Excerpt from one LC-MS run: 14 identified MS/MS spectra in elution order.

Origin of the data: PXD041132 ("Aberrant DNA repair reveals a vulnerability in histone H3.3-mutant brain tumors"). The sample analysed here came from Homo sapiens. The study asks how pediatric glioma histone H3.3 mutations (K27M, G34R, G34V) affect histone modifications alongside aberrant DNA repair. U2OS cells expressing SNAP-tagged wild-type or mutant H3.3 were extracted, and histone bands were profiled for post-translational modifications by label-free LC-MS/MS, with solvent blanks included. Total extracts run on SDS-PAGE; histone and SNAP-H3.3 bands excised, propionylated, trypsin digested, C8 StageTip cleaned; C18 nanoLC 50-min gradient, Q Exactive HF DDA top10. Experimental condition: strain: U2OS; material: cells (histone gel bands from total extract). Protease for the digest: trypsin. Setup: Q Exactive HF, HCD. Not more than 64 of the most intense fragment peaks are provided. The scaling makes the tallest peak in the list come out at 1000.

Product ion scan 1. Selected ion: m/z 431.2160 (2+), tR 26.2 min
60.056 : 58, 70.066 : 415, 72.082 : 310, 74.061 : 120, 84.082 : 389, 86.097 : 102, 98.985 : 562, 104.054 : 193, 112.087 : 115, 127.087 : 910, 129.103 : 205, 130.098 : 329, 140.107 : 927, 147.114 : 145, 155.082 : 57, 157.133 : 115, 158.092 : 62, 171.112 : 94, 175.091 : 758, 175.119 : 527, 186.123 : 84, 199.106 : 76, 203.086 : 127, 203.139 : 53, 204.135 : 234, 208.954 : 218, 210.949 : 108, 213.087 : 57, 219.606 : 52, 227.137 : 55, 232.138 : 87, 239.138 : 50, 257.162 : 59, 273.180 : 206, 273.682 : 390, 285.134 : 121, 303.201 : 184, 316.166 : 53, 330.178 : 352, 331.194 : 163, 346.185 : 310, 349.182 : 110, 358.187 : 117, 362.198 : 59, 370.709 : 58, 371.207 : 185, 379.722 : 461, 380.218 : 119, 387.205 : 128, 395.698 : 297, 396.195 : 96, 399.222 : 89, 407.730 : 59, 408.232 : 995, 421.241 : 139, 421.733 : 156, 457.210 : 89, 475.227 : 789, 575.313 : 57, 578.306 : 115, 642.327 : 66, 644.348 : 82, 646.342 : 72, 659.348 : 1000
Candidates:
#1 AMK(prop)ENGR, probability 0.90
Annotation: {"imm(M)": 104.05, "imm(R-NH3)": 112.09, "y1-NH3": 158.09, "a2": 175.09, "y1": 175.12, "b2": 203.09, "y2": 232.14, "y5++": 330.18, "y3": 346.19, "b3": 387.21, "y6++": 395.70, "y4": 475.23, "y5-NH3": 642.33, "y5": 659.35}

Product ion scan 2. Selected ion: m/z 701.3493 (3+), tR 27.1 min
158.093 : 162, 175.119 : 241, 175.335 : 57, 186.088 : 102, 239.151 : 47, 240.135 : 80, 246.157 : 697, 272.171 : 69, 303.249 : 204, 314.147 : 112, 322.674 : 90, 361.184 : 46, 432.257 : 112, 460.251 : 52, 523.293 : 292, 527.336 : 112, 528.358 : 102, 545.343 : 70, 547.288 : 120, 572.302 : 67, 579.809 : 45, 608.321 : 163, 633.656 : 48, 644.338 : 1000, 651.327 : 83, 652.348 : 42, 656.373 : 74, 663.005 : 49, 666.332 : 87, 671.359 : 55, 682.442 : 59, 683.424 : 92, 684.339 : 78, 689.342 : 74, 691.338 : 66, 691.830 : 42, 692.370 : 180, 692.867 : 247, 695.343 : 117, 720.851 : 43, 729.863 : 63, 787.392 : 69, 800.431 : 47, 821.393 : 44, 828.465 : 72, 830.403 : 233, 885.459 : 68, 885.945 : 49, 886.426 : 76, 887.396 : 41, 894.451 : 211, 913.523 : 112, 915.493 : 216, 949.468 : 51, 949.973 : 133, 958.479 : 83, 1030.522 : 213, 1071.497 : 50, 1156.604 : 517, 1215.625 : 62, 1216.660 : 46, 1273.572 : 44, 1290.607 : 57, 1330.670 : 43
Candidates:
#1 NAQKSNQN(deam)GKDSK(prop)PSSTPR selected as M+1, probability 0.90
Annotation: {"a2": 158.09, "y1": 175.12, "b2": 186.09, "y2": 272.17, "b3": 314.15, "y6++": 322.67, "y4": 460.25, "y5": 547.29, "y10++": 579.81, "y11++": 608.32, "y6": 644.34, "y18+++": 663.01, "precursor-NH3+++": 695.34, "b13-NH3++": 720.85, "y13++": 729.86, "b15++": 821.39, "y7": 828.47, "y15++": 830.40, "y16-H2O++": 885.46, "y16-NH3++": 885.95, "y16++": 894.45, "y8": 915.49, "y17-H2O++": 949.47, "y17-NH3++": 949.97, "y17++": 958.48, "y9": 1030.52, "y11": 1215.63, "b12": 1273.57, "y12": 1330.67}

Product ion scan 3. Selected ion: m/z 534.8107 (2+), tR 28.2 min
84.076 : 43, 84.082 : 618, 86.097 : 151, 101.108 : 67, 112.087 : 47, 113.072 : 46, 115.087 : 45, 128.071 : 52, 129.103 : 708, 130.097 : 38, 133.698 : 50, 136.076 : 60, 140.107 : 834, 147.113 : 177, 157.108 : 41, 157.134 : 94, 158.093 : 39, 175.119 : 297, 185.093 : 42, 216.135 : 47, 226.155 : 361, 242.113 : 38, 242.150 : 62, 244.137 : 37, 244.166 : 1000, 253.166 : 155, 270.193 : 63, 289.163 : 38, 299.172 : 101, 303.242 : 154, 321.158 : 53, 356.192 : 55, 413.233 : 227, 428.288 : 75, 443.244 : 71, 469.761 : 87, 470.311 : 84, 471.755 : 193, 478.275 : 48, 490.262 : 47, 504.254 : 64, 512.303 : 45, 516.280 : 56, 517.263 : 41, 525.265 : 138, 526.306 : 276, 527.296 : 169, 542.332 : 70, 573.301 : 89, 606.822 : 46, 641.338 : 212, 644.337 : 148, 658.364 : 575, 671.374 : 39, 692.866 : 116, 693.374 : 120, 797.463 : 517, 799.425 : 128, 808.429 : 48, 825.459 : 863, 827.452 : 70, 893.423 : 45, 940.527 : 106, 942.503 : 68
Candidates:
#1 LRQENK(prop)PK, probability 0.90
Annotation: {"imm(K-NH3)": 84.08, "imm(L/I)": 86.10, "imm(K)": 101.11, "imm(R-NH3)": 112.09, "y1-H2O": 129.10, "y1": 147.11, "y2-H2O": 226.16, "y2": 244.17, "b2-NH3": 253.17, "b2": 270.19, "b6++": 413.23, "y3": 428.29, "y7-NH3++": 469.76, "y7++": 478.28, "internal ENK(prop)P": 525.27, "b4": 527.30, "y4": 542.33, "b5": 641.34, "y5": 671.37, "a6": 797.46, "y6": 799.43, "b6-NH3": 808.43, "b6": 825.46}

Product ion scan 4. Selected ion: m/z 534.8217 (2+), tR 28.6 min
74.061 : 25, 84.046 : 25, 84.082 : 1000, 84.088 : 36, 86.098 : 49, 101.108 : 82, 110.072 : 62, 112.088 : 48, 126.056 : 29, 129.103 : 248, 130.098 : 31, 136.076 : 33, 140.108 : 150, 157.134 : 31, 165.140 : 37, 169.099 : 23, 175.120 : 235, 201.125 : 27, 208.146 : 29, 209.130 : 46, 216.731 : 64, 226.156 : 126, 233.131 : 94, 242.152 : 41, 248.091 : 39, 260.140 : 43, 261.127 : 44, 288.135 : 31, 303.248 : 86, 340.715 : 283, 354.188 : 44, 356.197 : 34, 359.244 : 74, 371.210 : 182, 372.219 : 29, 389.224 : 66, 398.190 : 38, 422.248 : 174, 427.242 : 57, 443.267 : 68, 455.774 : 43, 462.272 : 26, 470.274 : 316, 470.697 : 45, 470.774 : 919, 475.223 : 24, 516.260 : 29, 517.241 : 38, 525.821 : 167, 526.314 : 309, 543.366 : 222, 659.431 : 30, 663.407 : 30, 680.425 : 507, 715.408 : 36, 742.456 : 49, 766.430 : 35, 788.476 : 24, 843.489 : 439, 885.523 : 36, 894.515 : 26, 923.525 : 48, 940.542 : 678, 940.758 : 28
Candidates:
#1 KPYHK(prop)K(prop)R, probability 0.90
Annotation: {"imm(K-NH3)": 84.08, "a1": 101.11, "imm(H)": 110.07, "imm(R-NH3)": 112.09, "imm(Y)": 136.08, "y1": 175.12, "b2-H2O": 208.15, "b2-NH3": 209.13, "b2": 226.16, "internal PY-CO": 233.13, "internal PY": 261.13, "y4++": 340.72, "y2": 359.24, "b3-H2O": 371.21, "b3": 389.22, "y5++": 422.25, "y6++": 470.77, "precursor-H2O++": 525.82, "precursor-NH3++": 526.31, "y3": 543.37, "y4": 680.43, "internal PYHK(prop)K(prop)": 766.43, "y5": 843.49, "y6-NH3": 923.53, "y6": 940.54}

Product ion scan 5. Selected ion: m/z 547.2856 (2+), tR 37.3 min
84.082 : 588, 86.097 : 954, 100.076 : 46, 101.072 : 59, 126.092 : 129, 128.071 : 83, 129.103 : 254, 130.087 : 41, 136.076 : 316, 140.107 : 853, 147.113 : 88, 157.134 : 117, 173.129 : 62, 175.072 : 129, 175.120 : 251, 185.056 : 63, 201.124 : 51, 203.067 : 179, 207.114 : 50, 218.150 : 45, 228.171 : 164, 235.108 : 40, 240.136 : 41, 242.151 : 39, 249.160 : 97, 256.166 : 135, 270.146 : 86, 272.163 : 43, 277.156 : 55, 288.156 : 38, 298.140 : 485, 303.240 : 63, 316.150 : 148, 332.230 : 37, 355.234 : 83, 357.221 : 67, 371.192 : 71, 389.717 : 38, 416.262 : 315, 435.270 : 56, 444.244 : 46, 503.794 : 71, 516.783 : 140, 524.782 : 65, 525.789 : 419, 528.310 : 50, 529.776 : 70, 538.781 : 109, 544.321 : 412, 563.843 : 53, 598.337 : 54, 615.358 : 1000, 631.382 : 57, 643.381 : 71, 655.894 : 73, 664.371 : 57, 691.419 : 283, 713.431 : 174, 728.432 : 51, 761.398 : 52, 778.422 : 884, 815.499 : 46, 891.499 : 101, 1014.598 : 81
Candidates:
#1 DSLYAQGK(prop)R, probability 0.90
Annotation: {"imm(L/I)": 86.10, "imm(Q)": 101.07, "imm(Y)": 136.08, "internal SL-CO": 173.13, "a2": 175.07, "y1": 175.12, "b2-H2O": 185.06, "internal SL": 201.12, "b2": 203.07, "internal YA-CO": 207.11, "internal YA": 235.11, "internal GK(prop)": 242.15, "internal LY-CO": 249.16, "internal LY": 277.16, "a3": 288.16, "b3-H2O": 298.14, "b3": 316.15, "y6++": 389.72, "y3": 416.26, "y4": 544.32, "y5-NH3": 598.34, "y5": 615.36, "y6-NH3": 761.40, "y6": 778.42, "y7": 891.50}

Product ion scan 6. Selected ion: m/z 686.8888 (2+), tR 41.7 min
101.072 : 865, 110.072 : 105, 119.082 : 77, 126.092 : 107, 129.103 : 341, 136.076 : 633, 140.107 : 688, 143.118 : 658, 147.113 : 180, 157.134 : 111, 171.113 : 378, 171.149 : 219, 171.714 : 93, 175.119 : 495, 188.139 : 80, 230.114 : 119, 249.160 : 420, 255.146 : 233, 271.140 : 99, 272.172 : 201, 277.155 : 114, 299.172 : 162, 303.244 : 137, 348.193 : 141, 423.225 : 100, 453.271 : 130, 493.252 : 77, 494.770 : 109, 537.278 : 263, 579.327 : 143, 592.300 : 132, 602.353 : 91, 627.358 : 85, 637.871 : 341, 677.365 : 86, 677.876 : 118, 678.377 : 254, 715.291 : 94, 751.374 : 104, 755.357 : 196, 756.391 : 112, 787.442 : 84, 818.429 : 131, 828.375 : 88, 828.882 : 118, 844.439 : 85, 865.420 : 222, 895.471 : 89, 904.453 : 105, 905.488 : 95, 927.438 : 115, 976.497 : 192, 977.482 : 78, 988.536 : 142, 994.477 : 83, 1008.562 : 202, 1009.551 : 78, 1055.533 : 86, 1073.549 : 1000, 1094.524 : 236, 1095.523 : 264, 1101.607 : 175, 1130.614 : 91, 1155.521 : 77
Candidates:
#1 YK(prop)LRENQLPR, probability 0.85
Annotation: {"imm(Q)": 101.07, "imm(Y)": 136.08, "y1": 175.12, "y2-NH3": 255.15, "y2": 272.17, "b2": 348.19, "b7++": 494.77, "y5": 627.36, "precursor-H2O++": 677.88, "precursor-NH3++": 678.38, "y6": 756.39, "y7-NH3": 895.47, "y8-NH3": 1008.56, "b8": 1101.61}

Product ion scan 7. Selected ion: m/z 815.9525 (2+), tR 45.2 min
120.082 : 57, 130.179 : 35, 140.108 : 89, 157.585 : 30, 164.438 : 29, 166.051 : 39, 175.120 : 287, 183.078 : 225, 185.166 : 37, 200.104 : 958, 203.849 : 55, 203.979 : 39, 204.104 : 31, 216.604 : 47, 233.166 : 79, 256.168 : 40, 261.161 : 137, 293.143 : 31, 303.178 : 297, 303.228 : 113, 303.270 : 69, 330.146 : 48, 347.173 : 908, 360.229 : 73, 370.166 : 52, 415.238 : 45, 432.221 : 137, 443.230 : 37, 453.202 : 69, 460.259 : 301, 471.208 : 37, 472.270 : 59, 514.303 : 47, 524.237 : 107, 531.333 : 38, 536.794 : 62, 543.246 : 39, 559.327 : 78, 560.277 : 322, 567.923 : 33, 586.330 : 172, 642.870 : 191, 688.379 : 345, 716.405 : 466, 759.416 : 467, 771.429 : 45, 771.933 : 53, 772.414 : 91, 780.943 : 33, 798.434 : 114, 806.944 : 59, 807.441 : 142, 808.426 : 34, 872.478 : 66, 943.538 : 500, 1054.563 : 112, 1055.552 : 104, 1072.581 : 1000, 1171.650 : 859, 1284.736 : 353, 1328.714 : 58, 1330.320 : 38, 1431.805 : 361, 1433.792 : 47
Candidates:
#1 AQFLVEK(prop)AKQEQR, probability 0.90
Annotation: {"imm(F)": 120.08, "y1": 175.12, "b2-NH3": 183.08, "b2": 200.10, "internal FL-CO": 233.17, "internal K(prop)A": 256.17, "internal FL": 261.16, "y2": 303.18, "b3-NH3": 330.15, "b3": 347.17, "internal FLV": 360.23, "y3": 432.22, "b4-NH3": 443.23, "b4": 460.26, "b8++": 472.27, "a5": 531.33, "y8++": 536.79, "b5": 559.33, "y4": 560.28, "y9++": 586.33, "y10++": 642.87, "y11++": 716.41, "y6": 759.42, "y12-H2O++": 771.43, "y12-H2O++ isotope": 771.93, "precursor-H2O++": 806.94, "precursor-NH3++": 807.44, "b8": 943.54, "y8-H2O": 1054.56, "y8-NH3": 1055.55, "y8": 1072.58, "y9": 1171.65, "y10": 1284.74, "b11": 1328.71, "y11": 1431.81}

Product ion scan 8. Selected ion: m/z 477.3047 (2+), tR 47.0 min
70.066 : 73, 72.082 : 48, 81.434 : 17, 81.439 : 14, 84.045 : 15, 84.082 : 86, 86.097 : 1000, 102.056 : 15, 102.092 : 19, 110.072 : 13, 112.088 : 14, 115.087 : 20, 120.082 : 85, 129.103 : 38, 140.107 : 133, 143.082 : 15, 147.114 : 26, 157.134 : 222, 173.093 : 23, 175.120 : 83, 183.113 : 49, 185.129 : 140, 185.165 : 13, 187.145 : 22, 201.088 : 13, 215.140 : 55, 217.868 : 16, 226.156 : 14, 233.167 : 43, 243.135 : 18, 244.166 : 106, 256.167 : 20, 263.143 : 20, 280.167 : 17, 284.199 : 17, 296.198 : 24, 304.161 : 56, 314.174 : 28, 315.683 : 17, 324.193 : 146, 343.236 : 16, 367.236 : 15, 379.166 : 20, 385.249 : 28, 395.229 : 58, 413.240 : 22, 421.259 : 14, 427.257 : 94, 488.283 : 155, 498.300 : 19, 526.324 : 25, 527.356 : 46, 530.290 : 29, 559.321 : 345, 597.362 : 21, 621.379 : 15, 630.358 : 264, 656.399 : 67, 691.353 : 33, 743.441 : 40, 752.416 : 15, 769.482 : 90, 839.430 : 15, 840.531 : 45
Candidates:
#1 LALEK(prop)VPK, probability 0.90
Annotation: {"imm(P)": 70.07, "imm(V)": 72.08, "imm(E-H2O)": 84.05, "imm(K-NH3)": 84.08, "imm(L/I)": 86.10, "imm(E)": 102.06, "y1-H2O": 129.10, "y1": 147.11, "a2": 157.13, "b2": 185.13, "internal LE-CO": 215.14, "y2-H2O": 226.16, "internal LE": 243.14, "y2": 244.17, "internal K(prop)V": 284.20, "internal EK(prop)": 314.17, "y3": 343.24, "y6++": 385.25, "internal EK(prop)V-H2O": 395.23, "internal EK(prop)V": 413.24, "b4": 427.26, "internal LEK(prop)V": 526.32, "y4": 527.36, "y5": 656.40, "y6": 769.48, "y7": 840.53}

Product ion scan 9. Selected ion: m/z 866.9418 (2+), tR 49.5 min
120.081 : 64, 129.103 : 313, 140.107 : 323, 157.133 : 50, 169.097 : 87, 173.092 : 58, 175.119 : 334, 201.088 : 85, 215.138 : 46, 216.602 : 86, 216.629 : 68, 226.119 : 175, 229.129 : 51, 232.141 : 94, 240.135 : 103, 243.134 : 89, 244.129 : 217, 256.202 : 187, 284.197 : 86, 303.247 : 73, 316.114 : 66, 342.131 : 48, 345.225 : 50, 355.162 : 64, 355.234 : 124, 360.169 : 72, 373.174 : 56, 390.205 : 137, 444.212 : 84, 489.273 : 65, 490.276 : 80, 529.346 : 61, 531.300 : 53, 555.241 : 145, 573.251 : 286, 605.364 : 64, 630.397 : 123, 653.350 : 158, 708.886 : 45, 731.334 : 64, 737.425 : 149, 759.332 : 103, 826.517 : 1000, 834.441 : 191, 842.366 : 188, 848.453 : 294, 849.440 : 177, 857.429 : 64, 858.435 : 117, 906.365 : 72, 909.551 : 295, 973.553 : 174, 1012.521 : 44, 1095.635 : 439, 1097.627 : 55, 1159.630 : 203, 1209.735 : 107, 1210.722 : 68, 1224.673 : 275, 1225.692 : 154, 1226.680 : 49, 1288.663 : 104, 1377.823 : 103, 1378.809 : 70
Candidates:
#1 AEDKEWM(ox)PVTK(prop)LGR selected as M+1, probability 0.90
Annotation: {"a2": 173.09, "y1": 175.12, "b2": 201.09, "y2": 232.14, "b3": 316.11, "y3": 345.23, "internal EDK-H2O": 355.16, "internal K(prop)LG": 355.23, "internal EDK": 373.17, "b4": 444.21, "y4": 529.35, "b5-H2O": 555.24, "b5": 573.25, "y5": 630.40, "y11++": 708.89, "a6": 731.33, "b6": 759.33, "y7": 826.52, "precursor-CH4SO++": 834.44, "b7-CH4SO": 842.37, "precursor-H2O++": 857.43, "b7": 906.37, "y8-CH4SO": 909.55, "y8": 973.55, "y9-CH4SO": 1095.64, "y9": 1159.63, "y10-CH4SO": 1224.67, "y10": 1288.66}

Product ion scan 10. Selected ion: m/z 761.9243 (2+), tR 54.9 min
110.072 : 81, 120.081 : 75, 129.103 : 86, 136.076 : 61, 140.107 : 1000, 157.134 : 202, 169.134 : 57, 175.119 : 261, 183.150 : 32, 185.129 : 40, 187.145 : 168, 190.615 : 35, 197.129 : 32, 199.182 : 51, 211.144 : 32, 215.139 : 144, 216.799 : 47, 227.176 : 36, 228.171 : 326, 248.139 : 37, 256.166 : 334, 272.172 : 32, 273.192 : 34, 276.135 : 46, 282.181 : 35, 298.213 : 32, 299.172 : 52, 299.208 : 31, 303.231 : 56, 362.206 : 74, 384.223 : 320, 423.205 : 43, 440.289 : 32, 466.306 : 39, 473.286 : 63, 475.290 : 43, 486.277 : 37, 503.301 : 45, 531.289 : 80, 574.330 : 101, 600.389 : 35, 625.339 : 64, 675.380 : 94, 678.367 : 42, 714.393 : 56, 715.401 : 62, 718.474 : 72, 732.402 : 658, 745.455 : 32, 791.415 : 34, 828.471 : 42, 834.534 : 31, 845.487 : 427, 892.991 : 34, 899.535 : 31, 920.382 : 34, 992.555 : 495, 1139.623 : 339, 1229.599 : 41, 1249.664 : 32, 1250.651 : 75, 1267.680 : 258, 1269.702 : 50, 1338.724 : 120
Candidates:
#1 K(prop)AQFFLGTTNK(prop)R, probability 0.90
Annotation: {"imm(F)": 120.08, "a1": 157.13, "y1": 175.12, "a2": 228.17, "internal QF-CO": 248.14, "b2": 256.17, "internal QF": 276.14, "internal NK(prop)": 299.17, "b3": 384.22, "internal QFF": 423.21, "y3": 473.29, "a4": 503.30, "b4": 531.29, "y4": 574.33, "y10-H2O++": 625.34, "y5": 675.38, "b5": 678.37, "y6-H2O": 714.39, "y6": 732.40, "y7": 845.49, "y8": 992.56, "y9": 1139.62, "y10-H2O": 1249.66, "y10-NH3": 1250.65, "y10": 1267.68, "y11": 1338.72}

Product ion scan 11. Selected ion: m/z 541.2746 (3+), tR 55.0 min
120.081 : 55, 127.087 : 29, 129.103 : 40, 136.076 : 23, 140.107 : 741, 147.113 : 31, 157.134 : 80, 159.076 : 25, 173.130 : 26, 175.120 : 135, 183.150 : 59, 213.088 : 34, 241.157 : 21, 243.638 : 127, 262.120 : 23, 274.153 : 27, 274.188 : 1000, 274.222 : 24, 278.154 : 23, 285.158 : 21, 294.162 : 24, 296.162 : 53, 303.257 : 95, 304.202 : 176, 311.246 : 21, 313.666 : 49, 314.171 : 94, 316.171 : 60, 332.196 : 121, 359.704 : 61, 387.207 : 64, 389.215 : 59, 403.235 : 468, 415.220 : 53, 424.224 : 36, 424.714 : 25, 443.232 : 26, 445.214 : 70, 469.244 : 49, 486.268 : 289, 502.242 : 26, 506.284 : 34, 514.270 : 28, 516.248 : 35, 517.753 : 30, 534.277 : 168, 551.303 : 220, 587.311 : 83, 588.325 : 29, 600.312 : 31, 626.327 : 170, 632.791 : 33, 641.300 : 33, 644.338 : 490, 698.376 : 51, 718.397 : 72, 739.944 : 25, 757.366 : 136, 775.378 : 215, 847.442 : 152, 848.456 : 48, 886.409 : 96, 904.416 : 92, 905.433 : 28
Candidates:
#1 K(prop)FAMK(prop)EMGTPDVR, probability 0.85
Annotation: {"imm(F)": 120.08, "a1": 157.13, "internal GT": 159.08, "y1": 175.12, "internal PD": 213.09, "y4++": 243.64, "y2": 274.19, "y5-H2O++": 285.16, "y5++": 294.16, "internal K(prop)E-H2O": 296.16, "a2": 304.20, "y6-H2O++": 313.67, "internal K(prop)E": 314.17, "internal MK(prop)": 316.17, "b2": 332.20, "b5++": 359.70, "internal AMK(prop)": 387.21, "y3": 389.22, "b3": 403.24, "b6-H2O++": 415.22, "b6++": 424.22, "internal MK(prop)E": 445.21, "y4-NH3": 469.24, "y4": 486.27, "a4": 506.28, "internal AMK(prop)E": 516.25, "b4": 534.28, "y5": 587.31, "y6-H2O": 626.33, "y6": 644.34, "b5": 718.40, "y7-H2O": 757.37, "y7": 775.38, "b6": 847.44, "y8-H2O": 886.41, "y8": 904.42}

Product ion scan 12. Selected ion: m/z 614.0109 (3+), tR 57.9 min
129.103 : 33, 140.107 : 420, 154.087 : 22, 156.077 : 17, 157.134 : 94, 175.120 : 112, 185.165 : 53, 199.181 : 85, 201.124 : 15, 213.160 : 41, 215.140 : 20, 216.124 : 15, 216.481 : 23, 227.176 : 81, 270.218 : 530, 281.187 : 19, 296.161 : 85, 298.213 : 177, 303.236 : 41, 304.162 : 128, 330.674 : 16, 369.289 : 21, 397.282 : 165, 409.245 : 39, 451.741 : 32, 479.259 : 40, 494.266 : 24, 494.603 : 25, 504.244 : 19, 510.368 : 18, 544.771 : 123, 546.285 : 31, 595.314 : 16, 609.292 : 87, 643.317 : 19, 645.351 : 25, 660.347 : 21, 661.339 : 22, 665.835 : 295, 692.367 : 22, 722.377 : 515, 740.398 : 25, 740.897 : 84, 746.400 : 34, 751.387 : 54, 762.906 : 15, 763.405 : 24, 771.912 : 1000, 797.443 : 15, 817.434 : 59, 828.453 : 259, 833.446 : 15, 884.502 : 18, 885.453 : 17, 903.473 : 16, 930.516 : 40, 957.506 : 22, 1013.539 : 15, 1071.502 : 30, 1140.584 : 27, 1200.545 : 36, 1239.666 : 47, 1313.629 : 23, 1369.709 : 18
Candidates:
#1 K(prop)LVILEGELERAEER, probability 0.90
Annotation: {"a1": 157.13, "y1": 175.12, "internal LV-CO": 185.17, "internal IL-CO": 199.18, "internal LV": 213.16, "internal IL": 227.18, "a2": 270.22, "b2-NH3": 281.19, "b2": 298.21, "y2": 304.16, "y5++": 330.67, "a3": 369.29, "b3": 397.28, "y7++": 451.74, "y4": 504.24, "b4": 510.37, "y9++": 544.77, "y10++": 609.29, "y5-NH3": 643.32, "y5": 660.35, "y11++": 665.84, "y12++": 722.38, "y13-H2O++": 762.91, "y13-NH3++": 763.41, "y13++": 771.91, "y14++": 828.45, "y7-NH3": 885.45, "y9-NH3": 1071.50, "y10-NH3": 1200.55, "y11-NH3": 1313.63}

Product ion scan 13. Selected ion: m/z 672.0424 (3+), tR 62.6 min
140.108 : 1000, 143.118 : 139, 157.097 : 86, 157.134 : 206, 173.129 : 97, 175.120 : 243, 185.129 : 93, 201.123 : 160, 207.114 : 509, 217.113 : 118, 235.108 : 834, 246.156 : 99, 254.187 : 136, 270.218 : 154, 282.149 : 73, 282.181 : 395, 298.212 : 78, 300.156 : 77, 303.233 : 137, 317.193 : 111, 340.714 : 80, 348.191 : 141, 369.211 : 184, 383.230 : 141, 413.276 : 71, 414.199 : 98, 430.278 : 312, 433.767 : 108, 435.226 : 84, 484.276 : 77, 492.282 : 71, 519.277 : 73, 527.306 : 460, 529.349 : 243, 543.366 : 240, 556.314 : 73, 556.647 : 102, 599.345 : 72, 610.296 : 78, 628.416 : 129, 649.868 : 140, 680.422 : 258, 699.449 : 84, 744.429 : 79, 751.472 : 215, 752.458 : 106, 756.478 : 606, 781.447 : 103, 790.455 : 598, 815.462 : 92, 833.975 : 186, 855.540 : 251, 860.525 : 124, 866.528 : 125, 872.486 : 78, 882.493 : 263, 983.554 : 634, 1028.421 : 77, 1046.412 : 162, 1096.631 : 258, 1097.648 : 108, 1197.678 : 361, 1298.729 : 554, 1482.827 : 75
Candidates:
#1 YALSPK(prop)TTITMAHLLAAR, probability 0.90
Annotation: {"internal AL-CO": 157.13, "internal LS-CO": 173.13, "y1": 175.12, "internal AL": 185.13, "internal LS": 201.12, "a2": 207.11, "b2": 235.11, "y2": 246.16, "internal PK(prop)-CO": 254.19, "internal PK(prop)": 282.18, "internal LLA": 298.21, "y3": 317.19, "y6++": 340.71, "b3": 348.19, "internal PK(prop)T": 383.23, "y4": 430.28, "b4": 435.23, "internal PK(prop)TT": 484.28, "y9++": 492.28, "y5": 543.37, "y15+++": 556.31, "y15+++ isotope": 556.65, "y11++": 599.35, "y12++": 649.87, "y6": 680.42, "y14-H2O++": 781.45, "y14++": 790.46, "y15++": 833.98, "y8": 882.49, "y9": 983.55, "y10": 1096.63, "y11": 1197.68, "y12": 1298.73}

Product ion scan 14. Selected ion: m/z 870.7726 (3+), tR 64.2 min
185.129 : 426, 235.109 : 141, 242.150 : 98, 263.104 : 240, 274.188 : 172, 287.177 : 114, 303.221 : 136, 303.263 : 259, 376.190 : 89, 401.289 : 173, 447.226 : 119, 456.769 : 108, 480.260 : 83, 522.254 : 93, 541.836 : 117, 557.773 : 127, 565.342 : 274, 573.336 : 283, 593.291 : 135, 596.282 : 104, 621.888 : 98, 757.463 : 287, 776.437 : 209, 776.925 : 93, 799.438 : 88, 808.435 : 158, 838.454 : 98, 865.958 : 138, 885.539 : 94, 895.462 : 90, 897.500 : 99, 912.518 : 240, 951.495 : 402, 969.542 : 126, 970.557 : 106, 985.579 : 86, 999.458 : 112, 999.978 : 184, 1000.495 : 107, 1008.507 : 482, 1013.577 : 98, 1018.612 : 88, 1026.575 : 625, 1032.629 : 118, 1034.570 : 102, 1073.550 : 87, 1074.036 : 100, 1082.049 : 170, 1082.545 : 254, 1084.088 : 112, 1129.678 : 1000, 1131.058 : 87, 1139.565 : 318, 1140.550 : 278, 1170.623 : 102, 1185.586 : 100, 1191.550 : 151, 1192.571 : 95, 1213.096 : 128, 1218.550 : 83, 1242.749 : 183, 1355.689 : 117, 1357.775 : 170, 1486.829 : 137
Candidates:
#1 ALFDFNGNDEEDLPFKK(prop)GDILR selected as M+1, probability 0.90
Annotation: {"b2": 185.13, "internal FD-CO": 235.11, "internal K(prop)G": 242.15, "internal FD": 263.10, "y5++": 287.18, "internal LFD": 376.19, "y3": 401.29, "b4": 447.23, "y9++": 565.34, "y5": 573.34, "y10++": 621.89, "y6": 757.46, "y13-H2O++": 799.44, "y13++": 808.44, "y14++": 865.96, "y7": 885.54, "y16++": 951.50, "y17-NH3++": 999.98, "y17++": 1008.51, "y8": 1032.63, "y18++": 1082.05, "y18++ isotope": 1082.55, "y9": 1129.68, "y19-NH3++": 1131.06, "y19++": 1139.57, "y20++": 1213.10, "y10": 1242.75, "y11": 1357.78, "y12": 1486.83}